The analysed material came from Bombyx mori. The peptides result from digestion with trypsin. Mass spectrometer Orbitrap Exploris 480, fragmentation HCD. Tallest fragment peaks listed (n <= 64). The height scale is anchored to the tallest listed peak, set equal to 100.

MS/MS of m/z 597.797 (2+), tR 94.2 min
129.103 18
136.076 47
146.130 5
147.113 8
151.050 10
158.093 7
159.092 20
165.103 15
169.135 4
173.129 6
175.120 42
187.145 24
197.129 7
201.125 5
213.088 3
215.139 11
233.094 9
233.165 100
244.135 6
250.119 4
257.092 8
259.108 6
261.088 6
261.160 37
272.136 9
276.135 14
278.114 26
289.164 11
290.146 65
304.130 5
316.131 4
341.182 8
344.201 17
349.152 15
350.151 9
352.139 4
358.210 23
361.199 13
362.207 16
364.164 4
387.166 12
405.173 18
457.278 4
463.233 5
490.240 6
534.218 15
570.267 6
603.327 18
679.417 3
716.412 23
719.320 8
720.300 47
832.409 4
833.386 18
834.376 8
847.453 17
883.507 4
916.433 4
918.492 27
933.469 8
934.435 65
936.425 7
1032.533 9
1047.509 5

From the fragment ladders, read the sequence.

The precursor ion at m/z 597.797 carries charge 2+, so its neutral mass is 1193.579 Da.

From a start of water plus a proton (19.018), the y ions read from the C-terminal end:
y1 175.120: +156.102 = R
y2 290.146: +115.026 = tentatively D
y3 405.173: +115.027 = D
y4 534.218: +129.045 = E
y5 720.300: +186.082 = W
y6 833.386: +113.086 = L/I
y7 934.435: +101.049 = T
y8 1047.509: +113.074 = L/I
From the last y ion to the whole peptide (MH+): 147.08 = F

From a start of one proton (1.007), the b ions read from the N-terminal end:
b2 261.160: +260.153 = a gap that could be F + L/I
b3 362.207: +101.047 = T

The steps fix FLTLWED<115.026>R, where a mass stands for residues that they leave open. Leu and Ile weigh the same, so both are written L.

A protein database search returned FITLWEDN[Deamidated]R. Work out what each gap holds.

The gap of 115.026 is N[Deamidated], calculated 115.027.
Whole peptide: calculated 1193.572 Da, measured 1193.579.

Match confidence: 99%
Interpreted peaks: y1 +R (175.120), y2 +N[Deamidated] (290.146), y3 +D (405.173), y4 +E (534.218), y5 +W (720.300), y6 +L (833.386), y7 +T (934.435), y8 +I (1047.509), b2 +FI (261.160), b3 +T (362.207), y1-17 (158.093), y2-18 (272.136), y3-18 (387.166), y5-17^2+ (352.139), y7-18 (916.433), b3-18 (344.201), b4-18 (457.278), a2 (233.165), internal IT-28 (187.145), internal IT-18 (197.129), internal IT (215.139), internal WE (316.131), W immonium (159.092)